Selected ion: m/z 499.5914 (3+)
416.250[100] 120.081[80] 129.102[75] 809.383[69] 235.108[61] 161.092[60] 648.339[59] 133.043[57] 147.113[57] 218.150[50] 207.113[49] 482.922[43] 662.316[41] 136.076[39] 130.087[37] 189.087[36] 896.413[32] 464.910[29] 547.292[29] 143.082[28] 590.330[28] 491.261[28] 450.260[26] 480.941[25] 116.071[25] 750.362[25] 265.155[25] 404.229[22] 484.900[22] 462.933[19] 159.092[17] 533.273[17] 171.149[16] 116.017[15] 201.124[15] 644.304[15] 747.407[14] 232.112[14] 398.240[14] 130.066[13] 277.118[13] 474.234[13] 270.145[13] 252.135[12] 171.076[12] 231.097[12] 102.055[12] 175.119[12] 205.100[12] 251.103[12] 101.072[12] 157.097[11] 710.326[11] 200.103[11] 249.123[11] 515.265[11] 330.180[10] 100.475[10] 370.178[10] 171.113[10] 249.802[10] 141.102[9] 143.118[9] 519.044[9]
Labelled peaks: 147.113 (y1 +K), 218.150 (y2 +A), 416.250 (y4 +PT), 547.292 (y5 +M), 648.339 (y6 +T), 747.407 (y7 +V), 491.261 (b4), 590.330 (b5 +V), 750.362 (b6 +C[Carbamidomethyl]), 129.102 (y1-H2O), 130.087 (y1-NH3), 201.124 (y2-NH3), 398.240 (y4-H2O), 474.234 (b4-NH3), 252.135 (internal-PTA-H2O), 270.145 (internal-PTA), 101.072 (immonium Q), 133.043 (immonium C(cam)), 136.076 (immonium Y)
ID: KYAQVC[Carbamidomethyl]VTMPTAK
Probability: 0.99
PTMs: carbamidomethylation on C6
Molecular formula: C65H109N17O19S2
Calculated monoisotopic mass: 1495.7527 Da
Mass error: -0.2 ppm
Share of listed intensity explained: 40%
Neutral mass: 1495.752 Da
Order not fixed by the main ion series: K1-Q4, P10-T11

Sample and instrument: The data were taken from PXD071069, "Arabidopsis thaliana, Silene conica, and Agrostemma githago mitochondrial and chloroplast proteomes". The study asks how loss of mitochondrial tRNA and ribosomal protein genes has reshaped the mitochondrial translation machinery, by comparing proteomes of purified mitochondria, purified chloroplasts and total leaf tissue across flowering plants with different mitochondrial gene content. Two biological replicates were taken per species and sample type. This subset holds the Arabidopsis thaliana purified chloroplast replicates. The sample: organism: Arabidopsis thaliana; strain: Col-0; material: purified chloroplasts from rosette leaves; time: about 9 weeks after sowing; medium: potting mix, short day (10 h light); extract: PreOmics iST lysis, S-trap tryptic digest. Protease for the digest: trypsin. The fragmentation method was HCD, and the measurements were made on Q Exactive HF.